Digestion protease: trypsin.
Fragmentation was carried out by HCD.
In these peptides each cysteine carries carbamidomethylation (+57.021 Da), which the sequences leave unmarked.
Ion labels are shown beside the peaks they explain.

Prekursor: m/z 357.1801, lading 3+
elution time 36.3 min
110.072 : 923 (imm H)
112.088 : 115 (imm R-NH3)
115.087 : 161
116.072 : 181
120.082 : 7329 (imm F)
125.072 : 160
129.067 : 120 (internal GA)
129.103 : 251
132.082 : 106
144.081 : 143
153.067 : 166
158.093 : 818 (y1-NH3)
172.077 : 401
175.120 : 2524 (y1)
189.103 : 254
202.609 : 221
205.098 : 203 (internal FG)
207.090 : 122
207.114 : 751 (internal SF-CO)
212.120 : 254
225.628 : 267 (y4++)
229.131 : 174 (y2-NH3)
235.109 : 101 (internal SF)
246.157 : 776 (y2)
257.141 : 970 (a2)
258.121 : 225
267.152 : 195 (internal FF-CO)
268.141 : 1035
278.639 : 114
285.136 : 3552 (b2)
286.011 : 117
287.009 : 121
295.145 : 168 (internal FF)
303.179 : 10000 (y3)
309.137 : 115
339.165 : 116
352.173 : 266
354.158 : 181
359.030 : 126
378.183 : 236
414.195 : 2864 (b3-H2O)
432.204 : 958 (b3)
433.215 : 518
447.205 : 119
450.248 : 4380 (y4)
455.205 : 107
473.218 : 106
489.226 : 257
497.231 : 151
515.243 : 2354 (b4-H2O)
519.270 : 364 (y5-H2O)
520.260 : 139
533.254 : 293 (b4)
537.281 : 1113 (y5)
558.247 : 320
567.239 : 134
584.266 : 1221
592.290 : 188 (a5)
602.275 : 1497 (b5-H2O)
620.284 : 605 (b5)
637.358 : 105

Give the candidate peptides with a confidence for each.
- HFFTSFGAR	firm, 99%

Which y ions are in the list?
y1, y2, y3, y4 and y5.

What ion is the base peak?
The identity of the m/z 303.179 peak is y3: the last 3 residues (GAR), charge 1+.

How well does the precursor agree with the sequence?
+4.1 ppm, based on a calculated m/z of 357.1786.

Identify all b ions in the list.
b2, b3, b4 and b5.